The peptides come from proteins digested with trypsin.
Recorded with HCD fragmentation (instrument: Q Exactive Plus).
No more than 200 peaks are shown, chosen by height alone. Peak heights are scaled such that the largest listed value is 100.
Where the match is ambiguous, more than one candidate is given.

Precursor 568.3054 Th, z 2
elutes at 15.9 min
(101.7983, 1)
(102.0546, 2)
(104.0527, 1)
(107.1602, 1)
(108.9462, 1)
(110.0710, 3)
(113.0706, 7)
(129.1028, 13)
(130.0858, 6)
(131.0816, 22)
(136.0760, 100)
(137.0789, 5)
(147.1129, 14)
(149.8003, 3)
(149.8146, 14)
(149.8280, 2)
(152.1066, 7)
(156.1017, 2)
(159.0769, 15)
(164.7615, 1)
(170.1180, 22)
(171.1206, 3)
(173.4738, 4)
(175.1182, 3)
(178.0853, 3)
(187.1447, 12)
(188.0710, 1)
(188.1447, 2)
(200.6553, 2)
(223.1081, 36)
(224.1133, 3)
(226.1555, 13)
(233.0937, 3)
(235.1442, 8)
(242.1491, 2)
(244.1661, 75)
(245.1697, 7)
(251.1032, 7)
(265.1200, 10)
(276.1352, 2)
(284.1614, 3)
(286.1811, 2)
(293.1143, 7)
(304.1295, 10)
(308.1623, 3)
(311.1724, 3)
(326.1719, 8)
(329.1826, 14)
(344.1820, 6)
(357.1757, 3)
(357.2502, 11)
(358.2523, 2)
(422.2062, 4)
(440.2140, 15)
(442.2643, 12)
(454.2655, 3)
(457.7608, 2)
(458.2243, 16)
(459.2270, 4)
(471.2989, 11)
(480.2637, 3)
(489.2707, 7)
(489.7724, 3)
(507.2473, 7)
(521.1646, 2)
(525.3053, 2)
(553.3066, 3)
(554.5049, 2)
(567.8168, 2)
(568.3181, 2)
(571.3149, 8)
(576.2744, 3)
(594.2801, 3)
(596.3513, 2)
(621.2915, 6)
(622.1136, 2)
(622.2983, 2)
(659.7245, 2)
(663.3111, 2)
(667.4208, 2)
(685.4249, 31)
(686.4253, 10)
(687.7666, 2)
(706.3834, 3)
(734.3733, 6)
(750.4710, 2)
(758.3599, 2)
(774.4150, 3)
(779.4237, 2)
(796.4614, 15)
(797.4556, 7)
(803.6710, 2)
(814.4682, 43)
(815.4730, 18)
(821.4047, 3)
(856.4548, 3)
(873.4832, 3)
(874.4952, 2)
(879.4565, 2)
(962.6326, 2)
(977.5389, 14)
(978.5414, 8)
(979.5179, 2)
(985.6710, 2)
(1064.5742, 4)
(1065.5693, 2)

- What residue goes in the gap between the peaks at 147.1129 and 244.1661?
  Taking the difference yields 97.0532, in agreement with proline (P), residue mass 97.0528.

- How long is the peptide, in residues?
  9 amino acid residues.

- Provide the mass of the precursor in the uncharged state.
  Applying (m/z − 1.00728) × 2 yields 1134.596 Da.

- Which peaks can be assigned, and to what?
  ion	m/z
y1 +K	147.1129
y2 +P	244.1661
y3 +L	357.2502
y4 +N	471.2989
y5 +K[+86.0368]	685.4249
y6 +E	814.4682
y7 +Y	977.5389
y7^2+	489.2707
y8 +S	1064.5742
b2 +AS	159.0769
y1-H2O	129.1028
y1-NH3	130.0858
y2-H2O	226.1555
y4-NH3	454.2655
y6-H2O	796.4614
y7-H2O^2+	480.2637
b3-H2O	304.1295
a2	131.0816
int. SY-CO	223.1081
int. SY-H2O	233.0937
int. SY	251.1032
int. YE-CO	265.1200
int. YE	293.1143
int. EK[+86.0368]-H2O	326.1719
int. K[+86.0368]N	329.1826
int. EK[+86.0368]	344.1820
int. EK[+86.0368]N-H2O	440.2140
int. K[+86.0368]NL	442.2643
int. EK[+86.0368]N	458.2243
int. YEK[+86.0368]	507.2473
int. SYEK[+86.0368]	594.2801
int. YEK[+86.0368]N	621.2915
immonium E	102.0546
immonium Y	136.0760
immonium Y 13C	137.0789
int. SY-CO 13C	224.1133
y2 13C	245.1697
y3 13C	358.2523
int. EK[+86.0368]N 13C	459.2270
y7^2+ 13C	489.7724
int. YEK[+86.0368]N 13C	622.2983
y5 13C	686.4253
y6 13C	815.4730
y7 13C	978.5414
y8 13C	1065.5693

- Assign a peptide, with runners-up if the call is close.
  ASYEK[+86.0368]NLPK
P(correct): 0.90

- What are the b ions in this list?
  b2.

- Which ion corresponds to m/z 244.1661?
  Ion y2 is the peak at m/z 244.1661: the last 2 residues (PK), charge 1+.

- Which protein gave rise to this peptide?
  Arf-GAP with coiled-coil, ANK repeat and PH domain-containing protein 2 (Acap2, Q6ZQK5), residues 605 to 613.

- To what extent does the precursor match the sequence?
  The error is +3.7 ppm, given a calculated m/z of 568.3033.